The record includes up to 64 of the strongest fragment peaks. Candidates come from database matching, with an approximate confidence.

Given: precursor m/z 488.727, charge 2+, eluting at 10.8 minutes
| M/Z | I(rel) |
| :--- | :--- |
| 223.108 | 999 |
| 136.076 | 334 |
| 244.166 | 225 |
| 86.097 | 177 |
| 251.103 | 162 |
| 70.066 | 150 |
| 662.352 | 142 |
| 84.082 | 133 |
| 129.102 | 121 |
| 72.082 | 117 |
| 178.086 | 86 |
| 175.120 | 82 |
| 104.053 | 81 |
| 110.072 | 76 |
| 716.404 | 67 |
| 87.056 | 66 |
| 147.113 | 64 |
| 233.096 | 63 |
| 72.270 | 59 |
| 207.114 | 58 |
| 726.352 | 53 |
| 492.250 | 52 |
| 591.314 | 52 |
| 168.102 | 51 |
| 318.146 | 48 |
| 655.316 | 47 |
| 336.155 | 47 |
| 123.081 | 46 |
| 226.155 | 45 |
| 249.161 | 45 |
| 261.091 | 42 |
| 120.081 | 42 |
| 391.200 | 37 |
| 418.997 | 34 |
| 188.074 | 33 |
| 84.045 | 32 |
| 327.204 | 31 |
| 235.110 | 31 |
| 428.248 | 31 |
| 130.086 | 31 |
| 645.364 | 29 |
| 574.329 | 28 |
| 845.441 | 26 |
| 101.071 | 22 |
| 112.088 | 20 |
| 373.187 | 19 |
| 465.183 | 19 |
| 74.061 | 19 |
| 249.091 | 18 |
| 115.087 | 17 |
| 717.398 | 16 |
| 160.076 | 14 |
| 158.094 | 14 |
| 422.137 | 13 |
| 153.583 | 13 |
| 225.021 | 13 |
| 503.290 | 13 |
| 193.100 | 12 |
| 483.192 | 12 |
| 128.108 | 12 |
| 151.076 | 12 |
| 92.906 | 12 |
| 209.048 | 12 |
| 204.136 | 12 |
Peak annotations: 147.113 (y1), 244.166 (y2), 391.200 (y3), 492.250 (y4), 655.316 (y5), 726.352 (y6), 251.103 (b2), 129.102 (y1-18), 130.086 (y1-17), 226.155 (y2-18), 327.204 (y3-64), 428.248 (y4-64), 591.314 (y5-64), 662.352 (y6-64), 233.096 (b2-18), 223.108 (a2), 207.114 (internal-YA-28), 235.110 (internal-YA), 249.091 (internal-TM[Oxidation]), 318.146 (internal-AYT-18), 336.155 (internal-AYT), 483.192 (internal-AYTM[Oxidation]), 70.066 (immonium P), 74.061 (immonium T), 84.082 (immonium K-17), 104.053 (immonium M), 136.076 (immonium Y)
Sequence: SYAYTM[Oxidation]PK - 0.99
PTMs: oxidation on M6
Molecular formula: C44H65N9O14S
Matched intensity: 69%
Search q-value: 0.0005
Precursor neutral mass: 975.439 Da
Residues whose order the peaks leave open: S1-Y2

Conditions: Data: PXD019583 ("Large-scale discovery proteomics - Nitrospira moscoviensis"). The sample was obtained from Nitrospira moscoviensis. Experimental condition: strain: M-1; genome: NZ_CP011801.1; material: cells; medium: NOB mineral salts medium with nitrite; setting: membrane bioreactor, steady state; extract: membrane protein fraction (DDM solubilised). Proteolysis: trypsin. Spectra from Q Exactive.